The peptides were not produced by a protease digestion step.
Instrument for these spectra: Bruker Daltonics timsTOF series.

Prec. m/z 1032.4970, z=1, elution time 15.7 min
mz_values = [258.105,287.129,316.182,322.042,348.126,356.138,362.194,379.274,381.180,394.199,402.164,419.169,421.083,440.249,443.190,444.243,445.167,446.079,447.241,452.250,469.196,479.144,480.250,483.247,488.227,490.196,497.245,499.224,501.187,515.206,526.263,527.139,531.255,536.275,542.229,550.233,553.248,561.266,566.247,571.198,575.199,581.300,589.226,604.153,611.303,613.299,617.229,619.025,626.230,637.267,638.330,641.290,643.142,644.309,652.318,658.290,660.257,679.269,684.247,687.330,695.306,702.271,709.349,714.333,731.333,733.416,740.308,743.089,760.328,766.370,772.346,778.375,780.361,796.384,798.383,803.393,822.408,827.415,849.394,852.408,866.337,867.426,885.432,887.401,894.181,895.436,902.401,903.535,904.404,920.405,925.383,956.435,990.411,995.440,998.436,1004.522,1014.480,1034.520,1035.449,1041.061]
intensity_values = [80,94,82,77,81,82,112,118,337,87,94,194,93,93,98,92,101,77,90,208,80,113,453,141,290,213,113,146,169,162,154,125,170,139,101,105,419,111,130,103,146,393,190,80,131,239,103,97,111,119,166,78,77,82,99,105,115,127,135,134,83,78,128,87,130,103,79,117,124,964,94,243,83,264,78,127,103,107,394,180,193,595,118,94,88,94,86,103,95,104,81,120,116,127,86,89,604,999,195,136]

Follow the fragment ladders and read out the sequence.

The precursor ion (m/z 1032.4970, charge 1+) has a neutral mass of 1031.490 Da.

y series, C-terminal end first, starting from the mass of water plus a proton (19.018):
y ion 553.248: +534.230 = an unread stretch
y ion 652.318: +99.070 = V
y ion 709.349: +57.031 = G
y ion 796.384: +87.035 = S
y ion 895.436: +99.052 = V
Subtract the last y ion from the whole peptide (MH+): 137.06 = H

b-ion series, N-terminus onward, starting at 1.007 (a proton):
b ion 381.180: +380.173 = an unread stretch
b ion 480.250: +99.070 = V
b ion 581.300: +101.050 = T
b ion 638.330: +57.030 = G
b ion 766.370: +128.040 = Q
b ion 867.426: +101.056 = T
(MH+ - H2O) less the final b ion: 147.06 = F

The peptide matched here is HVSGVTGQTF; its mass is calculated as 1031.504 Da.

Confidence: 0.99
Ions assigned: 287.129 internal TGQ, 381.180 b4, 452.250 a5, 480.250 b5, 553.248 y5, 581.300 b6, 638.330 b7, 652.318 y6, 709.349 y7, 766.370 b8, 778.375 y8-H2O, 796.384 y8, 849.394 b9-H2O, 867.426 b9, 895.436 y9, 1014.480 parent-H2O